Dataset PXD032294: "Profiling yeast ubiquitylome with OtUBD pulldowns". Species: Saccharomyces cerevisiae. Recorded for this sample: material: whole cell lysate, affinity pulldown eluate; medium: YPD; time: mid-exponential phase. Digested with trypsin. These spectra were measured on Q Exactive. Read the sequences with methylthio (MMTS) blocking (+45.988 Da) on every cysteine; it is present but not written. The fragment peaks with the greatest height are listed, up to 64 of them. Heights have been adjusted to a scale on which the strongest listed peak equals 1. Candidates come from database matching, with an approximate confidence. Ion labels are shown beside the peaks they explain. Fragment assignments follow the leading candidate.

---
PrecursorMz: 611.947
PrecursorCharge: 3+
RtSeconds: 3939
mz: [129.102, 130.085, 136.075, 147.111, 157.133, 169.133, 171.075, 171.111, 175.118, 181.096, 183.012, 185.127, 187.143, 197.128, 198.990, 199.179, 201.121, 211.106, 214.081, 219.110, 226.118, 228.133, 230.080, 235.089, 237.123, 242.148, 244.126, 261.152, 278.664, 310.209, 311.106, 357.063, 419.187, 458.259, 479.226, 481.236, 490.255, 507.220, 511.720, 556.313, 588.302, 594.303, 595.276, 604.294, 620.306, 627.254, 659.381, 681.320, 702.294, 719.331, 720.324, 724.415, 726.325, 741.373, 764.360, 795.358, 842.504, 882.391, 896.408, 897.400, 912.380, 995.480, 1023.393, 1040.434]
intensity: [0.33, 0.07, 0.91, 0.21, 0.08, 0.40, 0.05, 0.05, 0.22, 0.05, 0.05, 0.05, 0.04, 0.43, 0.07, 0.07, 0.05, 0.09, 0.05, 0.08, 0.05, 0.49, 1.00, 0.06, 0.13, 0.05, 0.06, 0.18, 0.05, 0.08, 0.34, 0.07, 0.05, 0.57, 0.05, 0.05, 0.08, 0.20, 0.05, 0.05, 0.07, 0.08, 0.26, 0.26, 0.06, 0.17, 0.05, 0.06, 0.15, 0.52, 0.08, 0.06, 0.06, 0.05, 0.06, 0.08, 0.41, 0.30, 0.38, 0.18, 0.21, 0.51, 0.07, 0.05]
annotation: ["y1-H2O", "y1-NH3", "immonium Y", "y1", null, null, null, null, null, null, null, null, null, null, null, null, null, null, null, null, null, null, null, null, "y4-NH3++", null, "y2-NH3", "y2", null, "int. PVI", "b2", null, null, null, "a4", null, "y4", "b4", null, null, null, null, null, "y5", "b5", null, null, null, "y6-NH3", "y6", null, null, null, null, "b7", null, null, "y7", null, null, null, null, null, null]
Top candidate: YM[Oxidation]PVISGSTYDNTQNK
ID confidence: high, 99%
Other contenders: none close
Formula: C78H120N20O29S | Calculated monoisotopic mass: 1832.8251 Da | Backbone bonds with an ion: 10 of 15 | From protein: Oligopeptide transporter 1 (OPT1, P40897) | Position in protein: 383-398 | Order not fixed by the main ion series: Y1-M2, P3-V4, S6-G7, S8-T9, T13-Q14